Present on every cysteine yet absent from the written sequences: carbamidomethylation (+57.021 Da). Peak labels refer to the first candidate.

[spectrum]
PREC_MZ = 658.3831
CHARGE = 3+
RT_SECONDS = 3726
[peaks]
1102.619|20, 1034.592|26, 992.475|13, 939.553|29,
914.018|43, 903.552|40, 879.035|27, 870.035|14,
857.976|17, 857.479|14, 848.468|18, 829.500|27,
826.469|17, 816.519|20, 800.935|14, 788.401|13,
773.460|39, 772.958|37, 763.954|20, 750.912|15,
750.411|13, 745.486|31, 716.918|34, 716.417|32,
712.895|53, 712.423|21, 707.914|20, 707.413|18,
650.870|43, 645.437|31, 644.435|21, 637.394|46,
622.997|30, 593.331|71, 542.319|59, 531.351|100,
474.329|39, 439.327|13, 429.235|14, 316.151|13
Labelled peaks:
m/z 474.329: y4
m/z 531.351: y5 +G
m/z 644.435: y6 +L
m/z 745.486: y7 +T
m/z 816.519: y8 +A
m/z 903.552: y9 +S
m/z 1034.592: y10 +M
m/z 716.417: y15++
m/z 772.958: y16++ +L
m/z 829.500: y17++ +I
m/z 879.035: y18++ +V
m/z 316.151: b3 +TDV
m/z 429.235: b4 +I
m/z 542.319: b5 +L
m/z 712.423: b7 +IG
m/z 826.469: b9 +GG
m/z 939.553: b10 +I
m/z 650.870: y14-H2O++
m/z 707.413: y15-H2O++
m/z 763.954: y16-H2O++
m/z 870.035: y18-H2O++
m/z 637.394: b6-H2O
m/z 439.327: int VILI
m/z 707.914: y15-H2O++ 13C
m/z 716.918: y15++ 13C
m/z 773.460: y16++ 13C
Assignment: TDVILIGGGIMSATLGTLLK
Certainty: almost certain
Also possible: none found
Modifications: none | Precursor error: -0.2 ppm | Share of listed intensity explained: 69% | Neutral mass: 1972.127 Da

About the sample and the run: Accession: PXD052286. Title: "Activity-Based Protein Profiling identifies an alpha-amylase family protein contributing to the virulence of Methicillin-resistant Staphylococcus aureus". The sample was obtained from Staphylococcus aureus. The digest was prepared with trypsin. Mass spectrometer: LTQ Orbitrap. Fragmentation method: CID.